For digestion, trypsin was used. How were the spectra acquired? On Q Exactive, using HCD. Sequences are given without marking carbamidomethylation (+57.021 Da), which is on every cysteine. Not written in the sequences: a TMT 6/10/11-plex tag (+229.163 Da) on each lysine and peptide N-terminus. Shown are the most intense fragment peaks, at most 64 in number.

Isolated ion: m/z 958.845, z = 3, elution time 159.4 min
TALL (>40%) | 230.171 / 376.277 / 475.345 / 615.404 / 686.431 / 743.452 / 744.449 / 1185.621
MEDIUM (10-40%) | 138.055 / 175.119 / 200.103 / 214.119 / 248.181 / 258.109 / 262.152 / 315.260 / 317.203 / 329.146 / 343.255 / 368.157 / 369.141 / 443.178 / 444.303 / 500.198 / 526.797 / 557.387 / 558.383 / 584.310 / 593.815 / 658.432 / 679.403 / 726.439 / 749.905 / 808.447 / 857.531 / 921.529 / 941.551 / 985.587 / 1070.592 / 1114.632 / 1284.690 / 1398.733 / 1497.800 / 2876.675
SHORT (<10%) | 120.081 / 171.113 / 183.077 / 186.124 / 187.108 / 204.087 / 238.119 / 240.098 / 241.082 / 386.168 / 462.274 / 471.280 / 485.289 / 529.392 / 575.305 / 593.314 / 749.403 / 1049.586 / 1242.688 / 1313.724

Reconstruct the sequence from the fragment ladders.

With a charge of 3+, the precursor at m/z 958.845 amounts to 2873.513 Da as a neutral molecule.

In the y series, reading runs from the C-terminus and begins at water plus a proton (19.018):
y1 376.277: +357.259 = K(+229.16)
y2 475.345: +99.068 = V
y4 679.403: +204.058 = a gap that could be G + M(+15.99)
y5 808.447: +129.044 = E
y6 921.529: +113.082 = L/I
y7 1049.586: +128.057 = Q
Step from the final y ion to the whole peptide (MH+): 1824.93 = a stretch of undetermined residues

b ladder, read from the N-terminal end, beginning with a proton (1.007):
b1 343.255: +342.248 = L/I with the terminal +229.16
b2 444.303: +101.048 = T
b3 557.387: +113.084 = L/I
b4 686.431: +129.044 = E
b5 743.452: +57.021 = G
b7 941.551: +198.099 = a gap that could be P + T
b8 1070.592: +129.041 = E
b9 1185.621: +115.029 = D
b10 1284.690: +99.069 = V
b11 1398.733: +114.043 = N
b12 1497.800: +99.067 = V

From b 1497.800, y 1049.586 and the neutral mass: 328.14 = a stretch of undetermined residues

From these steps alone: LTLEG[198.099]EDVNV[328.14]QLE[204.058]VK. L = Leu or Ile.

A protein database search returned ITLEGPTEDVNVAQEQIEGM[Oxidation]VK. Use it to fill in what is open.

Gap 198.099 -> PT (198.100)
Gap 328.14 -> AQE (328.138)
Gap 204.058 -> GM[Oxidation] (204.057)
Calculated mass 2873.510 Da; observed 2873.513 Da.

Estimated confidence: almost certain
Explained peaks:
171.113,int. VA
186.124,int. VN-CO
200.103,int. AQ
214.119,int. VN
230.171,intact tag
240.098,int. QE-H2O
258.109,int. QE
315.260,a1
329.146,int. DVN
343.255,b1
368.157,int. QEQ-H2O
376.277,y1
386.168,int. QEQ
443.178,int. PTED
444.303,b2
475.345,y2
529.392,a3
557.387,b3
558.383,y3-CH4SO
615.404,y4-CH4SO
658.432,a4
679.403,y4
686.431,b4
743.452,b5
744.449,y5-CH4SO
808.447,y5
857.531,y6-CH4SO
921.529,y6
941.551,b7
985.587,y7-CH4SO
1049.586,y7
1070.592,b8
1114.632,y8-CH4SO
1185.621,b9
1242.688,y9-CH4SO
1284.690,b10
1313.724,y10-CH4SO
1398.733,b11
1497.800,b12